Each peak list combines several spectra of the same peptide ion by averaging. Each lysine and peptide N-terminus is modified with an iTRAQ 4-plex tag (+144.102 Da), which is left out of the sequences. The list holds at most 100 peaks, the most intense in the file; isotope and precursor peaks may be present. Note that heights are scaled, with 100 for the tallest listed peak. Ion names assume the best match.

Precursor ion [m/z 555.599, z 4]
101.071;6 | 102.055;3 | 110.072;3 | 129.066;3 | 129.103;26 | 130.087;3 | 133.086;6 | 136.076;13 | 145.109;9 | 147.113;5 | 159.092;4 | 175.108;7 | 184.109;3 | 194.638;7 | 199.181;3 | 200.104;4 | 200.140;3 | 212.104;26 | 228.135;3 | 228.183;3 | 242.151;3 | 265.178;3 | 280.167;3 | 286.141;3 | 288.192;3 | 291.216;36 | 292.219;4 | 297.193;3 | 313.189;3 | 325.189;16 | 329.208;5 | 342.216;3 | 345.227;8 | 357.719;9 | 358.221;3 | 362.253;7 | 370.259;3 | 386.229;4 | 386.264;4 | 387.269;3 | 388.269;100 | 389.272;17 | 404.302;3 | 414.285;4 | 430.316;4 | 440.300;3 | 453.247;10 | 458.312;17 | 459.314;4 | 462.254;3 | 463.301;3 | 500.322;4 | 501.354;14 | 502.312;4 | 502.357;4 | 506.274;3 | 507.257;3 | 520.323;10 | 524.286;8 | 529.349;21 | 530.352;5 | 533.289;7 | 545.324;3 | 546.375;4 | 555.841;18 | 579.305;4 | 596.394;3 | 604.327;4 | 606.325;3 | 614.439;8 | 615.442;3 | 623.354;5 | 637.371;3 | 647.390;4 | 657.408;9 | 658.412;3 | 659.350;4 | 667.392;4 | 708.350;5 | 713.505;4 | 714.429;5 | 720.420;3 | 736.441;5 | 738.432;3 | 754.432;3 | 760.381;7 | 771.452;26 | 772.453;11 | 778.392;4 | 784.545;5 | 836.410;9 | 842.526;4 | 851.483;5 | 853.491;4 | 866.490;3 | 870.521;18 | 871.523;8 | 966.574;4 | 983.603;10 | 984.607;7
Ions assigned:
ion	m/z
y1 +K	291.216
y2 +P	388.269
y2++	194.638
y3 +L	501.354
y4 +L	614.439
y5 +V	713.505
y6 +A	784.545
b2 +VT	345.227
b3 +I	458.312
b4 +A	529.349
b5 +Q	657.408
b6 +G	714.429
b7 +G	771.452
b8 +V	870.521
b9 +L	983.603
y2-H2O	370.259
b3-H2O	440.300
b7-NH3	754.432
b8-NH3	853.491
b9-NH3	966.574
a3	430.316
a8	842.526
int. PN-CO	184.109
int. AQ	200.104
int. NI-CO	200.140
int. PN	212.104
int. NI	228.135
int. IQ	242.151
int. IAQ	313.189
int. LPN	325.189
int. PNIQ	453.247
int. PNIQA	524.286
int. PNIQAV	623.354
imm Q	101.071
whole tag	145.109
y1 13C	292.219
y2 13C	389.272
b3 13C	459.314
y3 13C	502.357
b4 13C	530.352
y4 13C	615.442
b5 13C	658.412
b7 13C	772.453
b8 13C	871.523
b9 13C	984.607
Peptide candidates:
* VTIAQGGVLPNIQAVLLPK	99%
Modified residues: only the fixed ones | Elemental formula: C97[13C]6H179N25[15N]2O26 | Theoretical neutral mass: 2218.3657 Da | Share of listed intensity explained: 64% | Cleavages seen: 14 of 18

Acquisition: The sample derives from Plasmodium falciparum. For these spectra the fragmentation method was HCD.